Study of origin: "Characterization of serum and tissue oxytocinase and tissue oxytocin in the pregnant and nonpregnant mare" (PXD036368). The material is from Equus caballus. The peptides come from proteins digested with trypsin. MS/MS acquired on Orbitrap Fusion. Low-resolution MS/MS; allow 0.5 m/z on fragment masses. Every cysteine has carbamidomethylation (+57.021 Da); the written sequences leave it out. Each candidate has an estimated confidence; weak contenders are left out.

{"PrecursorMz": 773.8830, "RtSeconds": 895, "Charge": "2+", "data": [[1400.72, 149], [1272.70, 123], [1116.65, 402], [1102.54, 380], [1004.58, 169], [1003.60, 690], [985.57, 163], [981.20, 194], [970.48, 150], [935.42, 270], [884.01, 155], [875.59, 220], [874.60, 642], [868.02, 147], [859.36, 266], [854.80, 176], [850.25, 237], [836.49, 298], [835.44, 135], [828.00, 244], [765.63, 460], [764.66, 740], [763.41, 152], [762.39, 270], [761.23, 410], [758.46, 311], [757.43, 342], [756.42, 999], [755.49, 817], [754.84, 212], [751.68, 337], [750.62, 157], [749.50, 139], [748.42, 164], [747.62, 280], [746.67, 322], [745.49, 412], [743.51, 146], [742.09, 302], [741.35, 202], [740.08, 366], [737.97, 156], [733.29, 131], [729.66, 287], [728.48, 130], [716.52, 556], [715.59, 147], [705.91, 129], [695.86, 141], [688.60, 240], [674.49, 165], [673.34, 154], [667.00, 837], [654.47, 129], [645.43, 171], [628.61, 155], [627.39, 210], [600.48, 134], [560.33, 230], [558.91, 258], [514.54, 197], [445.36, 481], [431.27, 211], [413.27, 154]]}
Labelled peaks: 445.36 is y4, 560.33 is y5 +D, 688.60 is y6 +K, 874.60 is y8 +GE, 1003.60 is y9 +E, 1116.65 is y10 +I, 558.91 is y10++, 667.00 is y12++ +SE, 716.52 is y13++ +V, 431.27 is b4, 673.34 is b6 +IE, 859.36 is b8 +GE, 1102.54 is b10 +KD, 1272.70 is b12 +GI, 1400.72 is b13 +Q, 985.57 is y9-H2O, 413.27 is b4-H2O, 970.48 is b9-NH3, 645.43 is a6, 764.66 is prec-H2O++, 875.59 is y8 M+1, 1004.58 is y9 M+1
ID: DVSEIEGEKDGIQK (99%)
Modified residues: none
Elemental formula: C64H107N17O27
Error: -0.5 ppm
Protein match: Hexokinase-2 (HK2, A2PYL6)
Stretches of unproven order: S3-E4, G7-E8, G11-I12